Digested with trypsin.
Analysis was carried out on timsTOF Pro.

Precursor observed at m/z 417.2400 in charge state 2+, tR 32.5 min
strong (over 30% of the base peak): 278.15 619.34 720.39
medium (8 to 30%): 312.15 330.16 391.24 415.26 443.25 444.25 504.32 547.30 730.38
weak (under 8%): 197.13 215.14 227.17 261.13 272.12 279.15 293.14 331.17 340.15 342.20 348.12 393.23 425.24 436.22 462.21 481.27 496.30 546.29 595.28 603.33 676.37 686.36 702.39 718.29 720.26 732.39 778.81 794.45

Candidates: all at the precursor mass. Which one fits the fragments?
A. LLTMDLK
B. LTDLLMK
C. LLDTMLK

B fits best. b and y ions matched to peaks: 2 for A, 8 for B and 5 for C.

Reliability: high
Ions assigned:
m/z 197.13: b2-H2O
m/z 215.14: b2
m/z 227.17: int. LL
m/z 261.13: y2-NH3
m/z 278.15: y2
m/z 312.15: b3-H2O
m/z 330.16: b3
m/z 342.20: int. DLL
m/z 391.24: y3
m/z 415.26: a4
m/z 425.24: b4-H2O
m/z 443.25: b4
m/z 504.32: y4
m/z 619.34: y5
m/z 702.39: y6-H2O
m/z 720.39: y6